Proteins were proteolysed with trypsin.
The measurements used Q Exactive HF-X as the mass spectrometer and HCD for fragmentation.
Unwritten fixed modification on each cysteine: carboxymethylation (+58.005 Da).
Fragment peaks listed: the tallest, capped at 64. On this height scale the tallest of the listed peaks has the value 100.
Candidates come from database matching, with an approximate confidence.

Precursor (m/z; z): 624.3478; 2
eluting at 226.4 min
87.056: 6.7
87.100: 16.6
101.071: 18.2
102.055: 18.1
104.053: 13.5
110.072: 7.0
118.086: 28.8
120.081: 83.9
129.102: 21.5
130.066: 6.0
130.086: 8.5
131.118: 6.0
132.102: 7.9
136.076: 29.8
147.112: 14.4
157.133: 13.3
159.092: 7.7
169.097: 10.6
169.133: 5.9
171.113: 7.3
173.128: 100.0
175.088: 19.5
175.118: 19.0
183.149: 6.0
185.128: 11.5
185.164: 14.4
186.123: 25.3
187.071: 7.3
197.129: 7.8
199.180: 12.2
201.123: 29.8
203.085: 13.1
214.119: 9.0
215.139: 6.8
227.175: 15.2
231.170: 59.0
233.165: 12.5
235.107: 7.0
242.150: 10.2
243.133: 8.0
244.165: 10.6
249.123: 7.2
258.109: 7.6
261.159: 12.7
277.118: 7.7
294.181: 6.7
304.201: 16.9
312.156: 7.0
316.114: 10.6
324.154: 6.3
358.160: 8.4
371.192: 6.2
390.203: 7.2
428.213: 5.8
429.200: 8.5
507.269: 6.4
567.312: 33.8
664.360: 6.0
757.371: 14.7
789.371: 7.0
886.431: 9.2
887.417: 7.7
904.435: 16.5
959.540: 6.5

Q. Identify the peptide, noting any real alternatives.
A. IGQESLEFILV
Assignment confidence: 0.99

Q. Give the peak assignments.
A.
m/z 101.071: imm(Q)
m/z 102.055: imm(E)
m/z 118.086: y1
m/z 120.081: imm(F)
m/z 171.113: b2
m/z 231.170: y2
m/z 390.203: internal-LEF
m/z 428.213: b4
m/z 757.371: b7
m/z 886.431: b8-18
m/z 887.417: b8-17
m/z 904.435: b8

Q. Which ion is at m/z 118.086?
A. The identity of the m/z 118.086 peak is y1: the last residue (V), charge 1+.

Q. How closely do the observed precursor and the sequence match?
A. The calculated m/z equals 624.3477; accordingly, the error equals +0.1 ppm.

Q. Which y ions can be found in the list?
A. y1 and y2.

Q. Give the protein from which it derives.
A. Neural cell adhesion molecule 1 (Ncam1, P13595, Mus musculus), residues 486 to 496; it is shared, with other genes numbering 1.